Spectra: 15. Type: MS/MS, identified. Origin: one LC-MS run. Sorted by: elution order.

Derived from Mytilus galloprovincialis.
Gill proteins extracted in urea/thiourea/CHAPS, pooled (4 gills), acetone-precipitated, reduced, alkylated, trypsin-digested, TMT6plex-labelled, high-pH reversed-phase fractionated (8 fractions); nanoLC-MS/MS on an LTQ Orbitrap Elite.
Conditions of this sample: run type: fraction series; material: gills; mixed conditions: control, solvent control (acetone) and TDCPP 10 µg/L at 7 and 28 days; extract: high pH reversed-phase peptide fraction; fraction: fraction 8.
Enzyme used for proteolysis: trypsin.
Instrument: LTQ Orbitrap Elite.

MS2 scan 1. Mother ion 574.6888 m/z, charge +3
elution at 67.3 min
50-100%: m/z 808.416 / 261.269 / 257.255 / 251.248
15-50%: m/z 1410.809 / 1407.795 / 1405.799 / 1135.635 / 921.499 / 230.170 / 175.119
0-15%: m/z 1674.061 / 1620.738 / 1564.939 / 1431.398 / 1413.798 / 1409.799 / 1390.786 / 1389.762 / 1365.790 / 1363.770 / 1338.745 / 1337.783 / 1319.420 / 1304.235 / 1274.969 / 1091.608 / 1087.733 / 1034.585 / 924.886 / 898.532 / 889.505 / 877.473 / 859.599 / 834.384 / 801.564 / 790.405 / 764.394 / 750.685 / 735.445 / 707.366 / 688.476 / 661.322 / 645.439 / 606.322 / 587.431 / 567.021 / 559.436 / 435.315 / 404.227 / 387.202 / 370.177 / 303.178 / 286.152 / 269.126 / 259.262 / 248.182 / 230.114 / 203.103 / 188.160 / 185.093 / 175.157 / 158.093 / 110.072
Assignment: (tmt)-K(tmt)TIITTTTTQR
Probability correct: 0.99
Calculated monoisotopic mass: 1721.0453 Da | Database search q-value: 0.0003
Peak identities: 158.093 is y1-NH3, 175.119 is y1, 230.170 is whole tag, 286.152 is y2-NH3, 303.178 is y2, 387.202 is y3-NH3, 404.227 is y3, 559.436 is a1, 587.431 is b1, 606.322 is y5, 688.476 is b2, 707.366 is y6, 790.405 is y7-H2O, 801.564 is b3, 808.416 is y7, 921.499 is y8, 1034.585 is y9, 1135.635 is y10

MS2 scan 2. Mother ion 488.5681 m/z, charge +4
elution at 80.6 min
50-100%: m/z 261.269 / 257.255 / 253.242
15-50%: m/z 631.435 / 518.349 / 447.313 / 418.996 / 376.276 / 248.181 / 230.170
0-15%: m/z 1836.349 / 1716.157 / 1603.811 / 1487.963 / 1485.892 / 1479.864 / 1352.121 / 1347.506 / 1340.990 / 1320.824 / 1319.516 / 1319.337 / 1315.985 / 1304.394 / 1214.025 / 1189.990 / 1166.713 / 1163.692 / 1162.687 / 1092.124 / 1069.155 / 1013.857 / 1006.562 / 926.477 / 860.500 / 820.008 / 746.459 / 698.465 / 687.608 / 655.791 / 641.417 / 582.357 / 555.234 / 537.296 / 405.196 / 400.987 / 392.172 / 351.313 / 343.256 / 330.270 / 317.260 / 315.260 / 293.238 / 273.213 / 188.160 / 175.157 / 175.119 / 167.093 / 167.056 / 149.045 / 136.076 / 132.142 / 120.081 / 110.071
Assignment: (tmt)-K(tmt)K(tmt)FNDLAAK(tmt)
Probability correct: 0.99
Calculated monoisotopic mass: 1950.2438 Da | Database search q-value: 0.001
Peak identities: 120.081 is imm F, 230.170 is whole tag, 376.276 is y1, 447.313 is y2, 518.349 is y3, 631.435 is y4, 746.459 is y5, 860.500 is y6, 1320.824 is b5

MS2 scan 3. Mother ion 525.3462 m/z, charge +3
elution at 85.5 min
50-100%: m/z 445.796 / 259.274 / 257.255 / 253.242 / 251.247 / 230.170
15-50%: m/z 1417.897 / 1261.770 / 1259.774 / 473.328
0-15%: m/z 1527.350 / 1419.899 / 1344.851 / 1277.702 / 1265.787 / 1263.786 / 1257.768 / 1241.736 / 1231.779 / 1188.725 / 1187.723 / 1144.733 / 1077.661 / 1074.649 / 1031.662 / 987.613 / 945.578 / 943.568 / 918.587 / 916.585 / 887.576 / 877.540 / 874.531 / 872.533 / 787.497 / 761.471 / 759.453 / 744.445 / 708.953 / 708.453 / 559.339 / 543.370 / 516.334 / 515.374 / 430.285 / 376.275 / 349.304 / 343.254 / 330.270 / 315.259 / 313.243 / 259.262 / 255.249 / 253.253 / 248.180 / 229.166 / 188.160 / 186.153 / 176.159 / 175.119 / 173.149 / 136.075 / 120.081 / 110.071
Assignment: (tmt)-LSLSGGK(tmt)PK(tmt)
Probability correct: 0.90
Calculated monoisotopic mass: 1573.0172 Da | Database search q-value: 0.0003
Peak identities: 230.170 is whole tag, 315.259 is a1, 343.254 is b1, 376.275 is y1, 430.285 is b2, 473.328 is y2, 515.374 is a3, 516.334 is y6++, 543.370 is b3, 744.445 is b6, 1031.662 is y6, 1231.779 is y8

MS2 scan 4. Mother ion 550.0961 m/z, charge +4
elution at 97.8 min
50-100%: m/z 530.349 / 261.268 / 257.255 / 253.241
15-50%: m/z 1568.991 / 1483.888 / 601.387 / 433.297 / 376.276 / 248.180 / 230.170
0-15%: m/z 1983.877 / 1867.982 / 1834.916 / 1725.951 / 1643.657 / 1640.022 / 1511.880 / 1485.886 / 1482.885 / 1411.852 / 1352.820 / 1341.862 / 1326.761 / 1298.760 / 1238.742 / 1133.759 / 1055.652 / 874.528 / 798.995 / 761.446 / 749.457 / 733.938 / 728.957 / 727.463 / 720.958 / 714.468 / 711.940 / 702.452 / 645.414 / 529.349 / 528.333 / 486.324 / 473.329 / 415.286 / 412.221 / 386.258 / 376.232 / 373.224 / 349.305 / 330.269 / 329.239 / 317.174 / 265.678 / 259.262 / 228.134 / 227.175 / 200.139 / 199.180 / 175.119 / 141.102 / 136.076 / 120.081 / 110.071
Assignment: (tmt)-K(tmt)DTIRPSINLAPGK(tmt)
Probability correct: 0.90
Calculated monoisotopic mass: 2196.3563 Da | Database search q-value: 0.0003
Peak identities: 230.170 is whole tag, 265.678 is y3++, 376.276 is y1, 412.221 is internal PSIN, 415.286 is y2-H2O, 433.297 is y2, 528.333 is b5-NH3++, 530.349 is y3, 601.387 is y4, 702.452 is b2, 714.468 is y5, 733.938 is b9-NH3++, 798.995 is b10++, 874.528 is b12-NH3++, 1055.652 is b5-NH3, 1352.820 is b8-NH3, 1483.888 is b9

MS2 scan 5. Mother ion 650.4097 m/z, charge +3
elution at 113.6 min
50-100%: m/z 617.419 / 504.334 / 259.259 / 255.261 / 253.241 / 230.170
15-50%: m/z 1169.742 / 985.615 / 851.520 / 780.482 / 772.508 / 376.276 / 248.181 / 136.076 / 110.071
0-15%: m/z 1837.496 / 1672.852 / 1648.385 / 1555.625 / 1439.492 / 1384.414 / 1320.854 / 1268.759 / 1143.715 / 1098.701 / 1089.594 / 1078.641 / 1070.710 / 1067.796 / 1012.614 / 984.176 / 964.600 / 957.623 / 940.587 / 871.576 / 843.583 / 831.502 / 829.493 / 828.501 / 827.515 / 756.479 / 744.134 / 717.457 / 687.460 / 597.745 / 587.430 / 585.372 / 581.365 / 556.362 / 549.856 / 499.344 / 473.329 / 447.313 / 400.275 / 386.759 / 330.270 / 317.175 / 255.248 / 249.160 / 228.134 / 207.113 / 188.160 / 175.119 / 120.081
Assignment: (tmt)-K(tmt)ANVNLAYLGAK(tmt)
Probability correct: 0.90
Calculated monoisotopic mass: 1948.2078 Da
Peak identities: 136.076 is imm Y, 228.134 is internal NL, 230.170 is whole tag, 376.276 is y1, 386.759 is b3++, 447.313 is y2, 504.334 is y3, 549.856 is b6++, 585.372 is b7++, 587.430 is b1, 617.419 is y4, 772.508 is b3, 780.482 is y5, 843.583 is a4, 851.520 is y6, 871.576 is b4, 957.623 is a5, 964.600 is y7, 985.615 is b5, 1070.710 is a6, 1078.641 is y8, 1098.701 is b6, 1169.742 is b7

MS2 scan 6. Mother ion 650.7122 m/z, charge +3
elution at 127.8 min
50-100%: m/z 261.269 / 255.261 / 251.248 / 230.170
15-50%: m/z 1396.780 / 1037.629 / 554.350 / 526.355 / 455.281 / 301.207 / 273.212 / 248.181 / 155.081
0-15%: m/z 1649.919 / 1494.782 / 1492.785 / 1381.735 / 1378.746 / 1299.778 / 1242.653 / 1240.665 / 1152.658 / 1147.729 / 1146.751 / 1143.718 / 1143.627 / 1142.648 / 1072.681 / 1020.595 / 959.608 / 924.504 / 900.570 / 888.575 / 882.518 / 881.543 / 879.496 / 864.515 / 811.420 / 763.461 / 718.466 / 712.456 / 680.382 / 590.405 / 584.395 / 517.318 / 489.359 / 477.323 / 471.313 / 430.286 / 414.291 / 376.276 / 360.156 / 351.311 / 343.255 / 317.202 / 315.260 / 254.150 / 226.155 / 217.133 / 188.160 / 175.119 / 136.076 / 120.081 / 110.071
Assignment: (tmt)-APGVPFDGVTTFK(tmt)R
Probability correct: 0.99
Calculated monoisotopic mass: 1949.1140 Da | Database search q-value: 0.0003
Peak identities: 120.081 is imm F, 175.119 is y1, 230.170 is whole tag, 254.150 is internal PGV, 273.212 is a1, 301.207 is b1, 360.156 is internal PFD, 455.281 is b3, 526.355 is a4, 554.350 is b4, 763.461 is y4-NH3, 864.515 is y5-NH3, 879.496 is b13-H2O++, 881.543 is y5, 1020.595 is y7-NH3, 1037.629 is y7, 1152.658 is y8, 1396.780 is y10, 1649.919 is y13

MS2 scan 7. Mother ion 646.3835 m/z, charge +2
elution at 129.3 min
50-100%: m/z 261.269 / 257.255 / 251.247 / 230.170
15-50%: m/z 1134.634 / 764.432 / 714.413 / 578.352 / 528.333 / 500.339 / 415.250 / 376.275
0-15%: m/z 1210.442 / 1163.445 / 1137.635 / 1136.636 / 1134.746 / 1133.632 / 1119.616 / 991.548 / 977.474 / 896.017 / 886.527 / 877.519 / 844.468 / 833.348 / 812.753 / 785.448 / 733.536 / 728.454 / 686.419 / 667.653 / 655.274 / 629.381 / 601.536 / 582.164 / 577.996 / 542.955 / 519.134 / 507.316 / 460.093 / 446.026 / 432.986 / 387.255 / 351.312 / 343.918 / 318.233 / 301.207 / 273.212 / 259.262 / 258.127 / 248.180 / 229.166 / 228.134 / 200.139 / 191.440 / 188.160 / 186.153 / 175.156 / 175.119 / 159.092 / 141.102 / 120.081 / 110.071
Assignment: (tmt)-ANIWAMK(tmt)
Probability correct: 0.99
Calculated monoisotopic mass: 1290.7524 Da | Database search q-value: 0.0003
Peak identities: 159.092 is imm W, 230.170 is whole tag, 273.212 is a1, 301.207 is b1, 376.275 is y1, 387.255 is a2, 415.250 is b2, 500.339 is a3, 507.316 is y2, 528.333 is b3, 578.352 is y3, 686.419 is a4, 714.413 is b4, 764.432 is y4, 785.448 is b5, 877.519 is y5

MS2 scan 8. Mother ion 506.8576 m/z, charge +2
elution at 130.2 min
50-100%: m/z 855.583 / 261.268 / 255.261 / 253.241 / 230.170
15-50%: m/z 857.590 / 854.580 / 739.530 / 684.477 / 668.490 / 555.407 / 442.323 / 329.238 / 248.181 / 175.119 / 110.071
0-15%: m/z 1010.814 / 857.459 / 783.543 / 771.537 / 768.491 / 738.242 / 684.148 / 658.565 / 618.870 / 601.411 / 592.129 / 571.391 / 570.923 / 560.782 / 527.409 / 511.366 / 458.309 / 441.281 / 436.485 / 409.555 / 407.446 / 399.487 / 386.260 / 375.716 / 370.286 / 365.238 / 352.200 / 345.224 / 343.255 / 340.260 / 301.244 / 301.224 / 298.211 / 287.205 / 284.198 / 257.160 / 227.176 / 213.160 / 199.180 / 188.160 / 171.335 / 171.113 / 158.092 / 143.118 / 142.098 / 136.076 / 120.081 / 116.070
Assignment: (tmt)-VIILAVR
Probability correct: 0.98
Calculated monoisotopic mass: 1011.7007 Da | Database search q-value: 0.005
Peak identities: 158.092 is y1-NH3, 175.119 is y1, 230.170 is whole tag, 257.160 is y2-NH3, 284.198 is internal LAV, 298.211 is internal ILA, 301.244 is a1, 329.238 is b1, 340.260 is internal IIL, 345.224 is y3, 441.281 is y4-NH3, 442.323 is b2, 458.309 is y4, 527.409 is a3, 555.407 is b3, 571.391 is y5, 668.490 is b4, 684.477 is y6, 739.530 is b5

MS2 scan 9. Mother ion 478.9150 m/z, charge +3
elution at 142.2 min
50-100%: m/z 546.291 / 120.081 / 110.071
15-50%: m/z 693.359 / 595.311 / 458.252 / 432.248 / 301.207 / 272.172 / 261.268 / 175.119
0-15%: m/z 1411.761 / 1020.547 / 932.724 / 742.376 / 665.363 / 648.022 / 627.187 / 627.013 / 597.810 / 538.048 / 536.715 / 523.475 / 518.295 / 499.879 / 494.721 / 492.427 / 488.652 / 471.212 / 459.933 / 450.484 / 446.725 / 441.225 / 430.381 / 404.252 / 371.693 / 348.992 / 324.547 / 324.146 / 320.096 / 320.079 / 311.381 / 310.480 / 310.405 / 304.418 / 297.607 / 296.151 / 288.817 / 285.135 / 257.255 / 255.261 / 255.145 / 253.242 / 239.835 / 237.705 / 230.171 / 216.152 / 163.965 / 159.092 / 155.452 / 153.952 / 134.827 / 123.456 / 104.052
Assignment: (tmt)-AMNFFHWPR
Probability correct: 0.99
Calculated monoisotopic mass: 1433.7230 Da | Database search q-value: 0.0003
Peak identities: 104.052 is imm M, 110.071 is imm H, 120.081 is imm F, 159.092 is imm W, 175.119 is y1, 230.171 is whole tag, 255.145 is y2-NH3, 272.172 is y2, 285.135 is internal FH, 296.151 is internal HW-CO, 301.207 is b1, 324.146 is internal HW, 371.693 is y5++, 404.252 is a2, 432.248 is b2, 441.225 is y3-NH3, 458.252 is y3, 471.212 is internal FHW, 518.295 is a3, 546.291 is b3, 595.311 is y4, 665.363 is a4, 693.359 is b4, 742.376 is y5

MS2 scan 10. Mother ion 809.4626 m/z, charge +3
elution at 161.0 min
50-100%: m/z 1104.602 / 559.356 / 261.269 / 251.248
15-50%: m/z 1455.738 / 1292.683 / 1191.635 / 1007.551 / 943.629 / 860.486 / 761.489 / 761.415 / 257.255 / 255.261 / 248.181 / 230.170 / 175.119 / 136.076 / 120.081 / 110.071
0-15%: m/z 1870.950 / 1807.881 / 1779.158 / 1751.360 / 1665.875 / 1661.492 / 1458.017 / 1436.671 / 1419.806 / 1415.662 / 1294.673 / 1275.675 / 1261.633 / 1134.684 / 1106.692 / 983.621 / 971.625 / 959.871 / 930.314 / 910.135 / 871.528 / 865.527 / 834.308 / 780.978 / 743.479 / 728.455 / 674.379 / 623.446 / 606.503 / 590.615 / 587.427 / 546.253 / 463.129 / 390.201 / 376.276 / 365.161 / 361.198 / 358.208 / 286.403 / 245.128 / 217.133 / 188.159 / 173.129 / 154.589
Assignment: (tmt)-K(tmt)SSPLYTSPFVSDLASLR
Probability correct: 0.99
Calculated monoisotopic mass: 2425.3623 Da | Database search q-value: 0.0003
Peak identities: 120.081 is imm F, 136.076 is imm Y, 175.119 is y1, 217.133 is internal PF-CO, 230.170 is whole tag, 245.128 is internal PF, 358.208 is y3-NH3, 546.253 is internal PFVSD, 559.356 is y5, 587.427 is b1, 674.379 is y6, 743.479 is b3-H2O, 761.415 is y7, 761.489 is b3, 860.486 is y8, 943.629 is a5, 971.625 is b5, 1007.551 is y9, 1104.602 is y10, 1106.692 is a6, 1134.684 is b6, 1191.635 is y11, 1292.683 is y12, 1419.806 is b9, 1455.738 is y13, 1665.875 is y15

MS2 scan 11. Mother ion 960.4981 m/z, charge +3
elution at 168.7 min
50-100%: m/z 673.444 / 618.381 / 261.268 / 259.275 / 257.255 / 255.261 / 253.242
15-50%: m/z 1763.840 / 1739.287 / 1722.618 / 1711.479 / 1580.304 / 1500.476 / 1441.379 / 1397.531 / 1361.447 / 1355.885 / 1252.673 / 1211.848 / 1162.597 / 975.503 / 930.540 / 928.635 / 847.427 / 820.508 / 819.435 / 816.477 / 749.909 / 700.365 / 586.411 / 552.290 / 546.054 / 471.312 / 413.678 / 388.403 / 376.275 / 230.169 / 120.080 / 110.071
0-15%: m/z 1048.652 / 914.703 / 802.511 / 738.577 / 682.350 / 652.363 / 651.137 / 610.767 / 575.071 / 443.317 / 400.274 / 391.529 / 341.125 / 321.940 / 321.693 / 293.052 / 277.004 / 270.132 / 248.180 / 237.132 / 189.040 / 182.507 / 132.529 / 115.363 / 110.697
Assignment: (tmt)-GIAFPTC(cam)VSVNNC(cam)IC(cam)HFSPLK(tmt)
Probability correct: 0.90
Calculated monoisotopic mass: 2878.4698 Da | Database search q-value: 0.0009
Peak identities: 110.071 is imm H, 120.080 is imm F, 230.169 is whole tag, 376.275 is y1, 400.274 is b2, 443.317 is a3, 471.312 is b3, 586.411 is y3, 618.381 is b4, 673.444 is y4, 816.477 is b6, 820.508 is y5, 1162.597 is b9

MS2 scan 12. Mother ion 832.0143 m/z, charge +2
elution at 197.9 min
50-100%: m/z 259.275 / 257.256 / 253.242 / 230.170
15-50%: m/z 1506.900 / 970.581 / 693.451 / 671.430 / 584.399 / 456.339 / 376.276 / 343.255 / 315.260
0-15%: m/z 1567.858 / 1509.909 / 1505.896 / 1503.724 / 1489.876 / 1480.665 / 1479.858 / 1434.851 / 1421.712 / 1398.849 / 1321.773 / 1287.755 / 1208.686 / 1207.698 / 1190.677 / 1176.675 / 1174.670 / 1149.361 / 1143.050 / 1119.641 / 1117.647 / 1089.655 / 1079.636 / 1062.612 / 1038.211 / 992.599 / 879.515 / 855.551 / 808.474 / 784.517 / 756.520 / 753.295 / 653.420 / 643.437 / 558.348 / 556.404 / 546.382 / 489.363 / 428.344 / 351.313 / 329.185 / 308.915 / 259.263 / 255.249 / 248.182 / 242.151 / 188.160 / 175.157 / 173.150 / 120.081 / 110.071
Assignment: (tmt)-LIQSLADFGIK(tmt)
Probability correct: 0.99
Calculated monoisotopic mass: 1662.0122 Da | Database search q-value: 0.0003
Peak identities: 120.081 is imm F, 230.170 is whole tag, 315.260 is a1, 329.185 is internal IQS, 343.255 is b1, 376.276 is y1, 428.344 is a2, 456.339 is b2, 489.363 is y2, 546.382 is y3, 556.404 is a3, 584.399 is b3, 643.437 is a4, 653.420 is b4-H2O, 671.430 is b4, 693.451 is y4, 756.520 is a5, 784.517 is b5, 808.474 is y5, 855.551 is b6, 879.515 is y6, 970.581 is b7, 992.599 is y7, 1062.612 is y8-NH3, 1079.636 is y8, 1089.655 is a8, 1117.647 is b8, 1174.670 is b9, 1207.698 is y9, 1287.755 is b10

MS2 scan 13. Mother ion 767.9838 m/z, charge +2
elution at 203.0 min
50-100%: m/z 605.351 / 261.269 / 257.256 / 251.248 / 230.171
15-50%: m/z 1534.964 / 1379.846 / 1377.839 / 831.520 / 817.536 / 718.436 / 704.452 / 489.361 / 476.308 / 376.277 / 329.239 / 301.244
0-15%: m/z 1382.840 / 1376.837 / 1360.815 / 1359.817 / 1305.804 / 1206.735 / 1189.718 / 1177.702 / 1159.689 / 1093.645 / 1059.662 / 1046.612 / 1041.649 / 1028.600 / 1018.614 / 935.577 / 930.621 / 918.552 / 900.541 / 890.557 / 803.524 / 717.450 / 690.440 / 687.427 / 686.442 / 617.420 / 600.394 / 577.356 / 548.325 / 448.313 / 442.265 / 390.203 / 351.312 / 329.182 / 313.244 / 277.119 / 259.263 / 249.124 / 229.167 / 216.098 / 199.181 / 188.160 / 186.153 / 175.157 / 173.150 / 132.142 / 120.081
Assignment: (tmt)-VFELLSQLK(tmt)
Probability correct: 0.99
Calculated monoisotopic mass: 1533.9536 Da | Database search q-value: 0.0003
Peak identities: 120.081 is imm F, 216.098 is internal SQ, 230.171 is whole tag, 249.124 is internal FE-CO, 277.119 is internal FE, 301.244 is a1, 329.182 is internal LSQ, 329.239 is b1, 376.277 is y1, 390.203 is internal FEL, 442.265 is internal LLSQ, 448.313 is a2, 476.308 is b2, 489.361 is y2, 577.356 is a3, 600.394 is y3-NH3, 605.351 is b3, 617.420 is y3, 686.442 is y4-H2O, 687.427 is y4-NH3, 690.440 is a4, 704.452 is y4, 718.436 is b4, 803.524 is a5, 817.536 is y5, 831.520 is b5, 890.557 is a6, 900.541 is b6-H2O, 918.552 is b6, 930.621 is y6, 1018.614 is a7, 1028.600 is b7-H2O, 1041.649 is y7-H2O, 1046.612 is b7, 1059.662 is y7, 1159.689 is b8, 1206.735 is y8, 1534.964 is parent

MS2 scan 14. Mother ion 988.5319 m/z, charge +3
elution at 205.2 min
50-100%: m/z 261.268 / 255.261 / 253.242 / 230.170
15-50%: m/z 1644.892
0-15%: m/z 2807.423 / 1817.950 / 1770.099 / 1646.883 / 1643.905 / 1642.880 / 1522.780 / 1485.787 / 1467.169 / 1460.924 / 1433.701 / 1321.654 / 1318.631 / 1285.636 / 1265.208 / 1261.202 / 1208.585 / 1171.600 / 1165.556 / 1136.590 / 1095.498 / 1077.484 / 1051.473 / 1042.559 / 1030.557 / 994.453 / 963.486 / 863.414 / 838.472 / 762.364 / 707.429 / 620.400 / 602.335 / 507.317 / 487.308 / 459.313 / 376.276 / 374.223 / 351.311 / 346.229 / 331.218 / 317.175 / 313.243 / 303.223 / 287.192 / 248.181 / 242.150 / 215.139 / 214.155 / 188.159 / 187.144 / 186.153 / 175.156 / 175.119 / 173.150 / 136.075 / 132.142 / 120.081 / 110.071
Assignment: (tmt)-GSIDC(cam)TMTIIK(tmt)NEGFMSLMK(tmt)
Probability correct: 0.99
Calculated monoisotopic mass: 2962.5609 Da | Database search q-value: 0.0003
Peak identities: 120.081 is imm F, 230.170 is whole tag, 287.192 is b1, 346.229 is a2, 374.223 is b2, 376.276 is y1, 459.313 is a3, 487.308 is b3, 507.317 is y2, 602.335 is b4, 620.400 is y3, 707.429 is y4, 762.364 is b5, 838.472 is y5, 863.414 is b6, 994.453 is b7, 1042.559 is y7, 1077.484 is b8-H2O, 1095.498 is b8, 1171.600 is y8, 1208.585 is b9, 1285.636 is y9

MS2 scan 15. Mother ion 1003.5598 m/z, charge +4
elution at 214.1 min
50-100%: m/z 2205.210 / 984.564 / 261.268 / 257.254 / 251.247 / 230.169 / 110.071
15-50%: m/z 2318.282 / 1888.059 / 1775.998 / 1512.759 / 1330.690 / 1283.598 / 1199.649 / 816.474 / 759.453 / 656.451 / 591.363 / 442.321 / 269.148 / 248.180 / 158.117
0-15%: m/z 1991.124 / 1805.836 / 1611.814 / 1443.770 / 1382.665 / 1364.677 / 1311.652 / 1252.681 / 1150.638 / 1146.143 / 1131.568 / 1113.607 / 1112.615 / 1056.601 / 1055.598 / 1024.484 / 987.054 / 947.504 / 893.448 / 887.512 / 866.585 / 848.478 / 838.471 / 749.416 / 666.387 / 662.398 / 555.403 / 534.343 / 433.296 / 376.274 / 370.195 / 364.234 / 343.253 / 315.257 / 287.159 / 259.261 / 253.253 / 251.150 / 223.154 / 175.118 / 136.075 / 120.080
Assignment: (tmt)-LVITPLTDRC(cam)YITLTQSLHLIMSGAPAGPAGTGK(tmt)
Probability correct: 0.99
Calculated monoisotopic mass: 4010.2103 Da | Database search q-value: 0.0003
Peak identities: 110.071 is imm H, 136.075 is imm Y, 223.154 is internal LH-CO, 230.169 is whole tag, 251.150 is internal LH, 315.257 is a1, 343.253 is b1, 364.234 is internal LHL, 376.274 is y1, 433.296 is y2, 442.321 is b2, 534.343 is y3, 555.403 is b3, 591.363 is y4, 656.451 is b4, 662.398 is y5, 759.453 is y6, 816.474 is y7, 866.585 is b6, 887.512 is y8, 984.564 is y9, 987.054 is b15-NH3++, 1055.598 is y10, 1056.601 is y10 iso1, 1112.615 is y11, 1150.638 is b18-H2O++, 1199.649 is y12, 1330.690 is y13, 1443.770 is y14, 1775.998 is b13, 2205.210 is b17, 2318.282 is b18